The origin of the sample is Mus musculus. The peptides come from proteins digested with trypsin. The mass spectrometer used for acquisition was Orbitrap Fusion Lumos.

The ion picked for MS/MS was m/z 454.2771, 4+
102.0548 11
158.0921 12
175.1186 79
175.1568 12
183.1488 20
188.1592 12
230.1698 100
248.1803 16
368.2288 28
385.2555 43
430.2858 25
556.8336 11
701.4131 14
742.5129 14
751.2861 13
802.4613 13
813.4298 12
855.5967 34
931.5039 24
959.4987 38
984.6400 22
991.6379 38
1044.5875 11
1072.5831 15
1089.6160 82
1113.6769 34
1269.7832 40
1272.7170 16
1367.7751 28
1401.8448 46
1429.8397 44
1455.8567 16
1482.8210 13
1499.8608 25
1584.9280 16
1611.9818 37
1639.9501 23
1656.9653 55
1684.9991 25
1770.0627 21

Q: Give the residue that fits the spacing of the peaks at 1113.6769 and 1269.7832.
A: Between the peaks lies a gap of 156.1063, matching arginine (R), for which the residue mass is 156.1011.

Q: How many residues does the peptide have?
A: 11 residues long.

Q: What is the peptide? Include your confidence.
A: (tmt)-TVDREELK(tmt)PIR
How sure: 99%

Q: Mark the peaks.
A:
* 175.1186 = y1+
* 385.2555 = y3+
* 742.5129 = y4+
* 855.5967 = y5+
* 984.6400 = y6+
* 1113.6769 = y7+
* 1269.7832 = y8+
* 430.2858 = b2+
* 701.4131 = b4+
* 959.4987 = b6+
* 1072.5831 = b7+
* 1429.8397 = b8+
* 158.0921 = y1-NH3+
* 368.2288 = y3-NH3+
* 1367.7751 = y9-NH3+
* 813.4298 = b5-NH3+
* 931.5039 = a6+
* 1044.5875 = a7+
* 1401.8448 = a8+
* 102.0548 = Imm-E
* 230.1698 = cleaved tag

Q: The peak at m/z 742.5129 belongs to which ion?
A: The ion y4+ accounts for m/z 742.5129: the last 4 residues (KPIR), charge 1+.